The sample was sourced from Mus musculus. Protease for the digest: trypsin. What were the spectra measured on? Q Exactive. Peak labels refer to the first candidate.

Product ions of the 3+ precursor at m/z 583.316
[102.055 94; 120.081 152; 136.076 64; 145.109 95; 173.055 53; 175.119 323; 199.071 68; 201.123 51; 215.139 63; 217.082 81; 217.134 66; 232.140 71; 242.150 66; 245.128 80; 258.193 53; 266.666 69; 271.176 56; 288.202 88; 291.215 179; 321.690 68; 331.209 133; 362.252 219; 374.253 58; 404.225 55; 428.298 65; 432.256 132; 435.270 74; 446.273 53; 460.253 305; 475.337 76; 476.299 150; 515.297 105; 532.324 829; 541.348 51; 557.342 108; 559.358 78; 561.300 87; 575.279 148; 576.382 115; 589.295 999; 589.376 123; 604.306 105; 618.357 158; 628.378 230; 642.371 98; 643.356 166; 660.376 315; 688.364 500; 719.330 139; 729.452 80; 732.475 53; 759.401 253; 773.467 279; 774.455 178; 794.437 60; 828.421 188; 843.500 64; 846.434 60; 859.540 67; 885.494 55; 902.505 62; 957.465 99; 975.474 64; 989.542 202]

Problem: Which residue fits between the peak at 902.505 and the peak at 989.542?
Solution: A residue mass of 87.032, that of serine (S), matches the observed gap of 87.037.

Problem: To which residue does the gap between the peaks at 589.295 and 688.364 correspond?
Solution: The match is valine (V): gap 99.069, residue mass 99.068.

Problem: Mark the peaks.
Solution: 175.119: y1, 288.202: y2, 435.270: y3, 532.324: y4, 266.666: y4++, 773.467: y6, 902.505: y7, 989.542: y8, 232.140: b1, 331.209: b2, 460.253: b3, 589.295: b4, 688.364: b5, 759.401: b6, 846.434: b7, 975.474: b8, 271.176: y2-NH3, 515.297: y4-NH3, 643.356: y5-NH3, 828.421: b7-H2O, 957.465: b8-H2O, 432.256: a3, 561.300: a4, 199.071: internal-SE-H2O, 217.082: internal-SE, 217.134: internal-PF-CO, 242.150: internal-IQ, 245.128: internal-PF, 102.055: E immonium, 120.081: F immonium, 145.109: tag ion

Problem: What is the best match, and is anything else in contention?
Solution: (+144.10)-SVEEVASEIQPFLR [secure]

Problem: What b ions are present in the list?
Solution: b1, b2, b3, b4, b5, b6, b7 and b8.